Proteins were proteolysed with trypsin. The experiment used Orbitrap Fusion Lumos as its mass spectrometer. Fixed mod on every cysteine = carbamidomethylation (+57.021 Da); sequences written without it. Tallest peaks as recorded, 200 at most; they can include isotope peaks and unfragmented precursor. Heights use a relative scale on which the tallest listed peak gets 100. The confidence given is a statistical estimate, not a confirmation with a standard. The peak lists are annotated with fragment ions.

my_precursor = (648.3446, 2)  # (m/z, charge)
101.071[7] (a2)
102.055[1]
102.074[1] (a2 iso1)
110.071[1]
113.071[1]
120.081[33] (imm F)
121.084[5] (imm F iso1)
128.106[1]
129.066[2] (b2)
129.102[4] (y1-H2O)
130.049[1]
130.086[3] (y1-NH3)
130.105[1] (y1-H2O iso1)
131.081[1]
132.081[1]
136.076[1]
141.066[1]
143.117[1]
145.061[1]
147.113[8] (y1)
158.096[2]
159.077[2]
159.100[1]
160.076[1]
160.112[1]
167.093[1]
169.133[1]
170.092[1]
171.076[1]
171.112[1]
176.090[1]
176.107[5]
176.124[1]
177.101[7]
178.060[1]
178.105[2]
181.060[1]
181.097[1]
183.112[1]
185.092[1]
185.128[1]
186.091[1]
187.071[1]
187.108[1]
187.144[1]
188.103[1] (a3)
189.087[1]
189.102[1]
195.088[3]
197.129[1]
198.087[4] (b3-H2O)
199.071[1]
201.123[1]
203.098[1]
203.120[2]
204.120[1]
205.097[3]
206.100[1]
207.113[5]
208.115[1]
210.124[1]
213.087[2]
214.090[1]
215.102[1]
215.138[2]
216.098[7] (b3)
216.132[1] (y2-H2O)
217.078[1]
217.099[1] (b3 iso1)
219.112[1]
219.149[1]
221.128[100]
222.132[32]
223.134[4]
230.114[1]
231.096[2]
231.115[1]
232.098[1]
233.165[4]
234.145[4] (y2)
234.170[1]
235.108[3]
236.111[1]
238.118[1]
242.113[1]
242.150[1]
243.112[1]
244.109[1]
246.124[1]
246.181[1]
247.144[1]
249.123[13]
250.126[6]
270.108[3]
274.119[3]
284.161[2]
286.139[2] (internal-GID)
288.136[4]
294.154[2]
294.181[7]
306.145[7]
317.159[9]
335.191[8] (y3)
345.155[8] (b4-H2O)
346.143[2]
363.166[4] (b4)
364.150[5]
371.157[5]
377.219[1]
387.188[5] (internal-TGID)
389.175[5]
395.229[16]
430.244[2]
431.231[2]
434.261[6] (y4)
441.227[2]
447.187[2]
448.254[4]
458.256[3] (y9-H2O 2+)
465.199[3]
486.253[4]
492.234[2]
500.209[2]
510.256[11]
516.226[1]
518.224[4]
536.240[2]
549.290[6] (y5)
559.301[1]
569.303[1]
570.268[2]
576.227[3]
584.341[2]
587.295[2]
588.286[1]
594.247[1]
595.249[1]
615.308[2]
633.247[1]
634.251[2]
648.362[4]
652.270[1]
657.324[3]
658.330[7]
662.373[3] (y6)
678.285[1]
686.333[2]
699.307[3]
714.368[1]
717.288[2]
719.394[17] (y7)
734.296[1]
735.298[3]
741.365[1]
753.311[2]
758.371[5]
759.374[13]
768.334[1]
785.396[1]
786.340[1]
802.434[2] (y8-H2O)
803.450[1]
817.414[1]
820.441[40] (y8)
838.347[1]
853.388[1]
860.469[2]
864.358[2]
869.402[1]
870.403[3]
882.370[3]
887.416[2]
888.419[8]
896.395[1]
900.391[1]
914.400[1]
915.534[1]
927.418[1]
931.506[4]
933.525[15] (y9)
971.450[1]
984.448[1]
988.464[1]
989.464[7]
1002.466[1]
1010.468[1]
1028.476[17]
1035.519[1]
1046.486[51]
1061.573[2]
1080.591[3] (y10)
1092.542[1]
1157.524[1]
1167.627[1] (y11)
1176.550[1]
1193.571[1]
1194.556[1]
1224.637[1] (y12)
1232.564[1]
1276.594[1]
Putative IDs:
1. AGSFITGIDVTSK (99%)
Modifications: none
Theoretical neutral mass: 1294.6769 Da
Mass error: -1.7 ppm
Bonds covered: 12 of 12
Observed mass: 1294.675 Da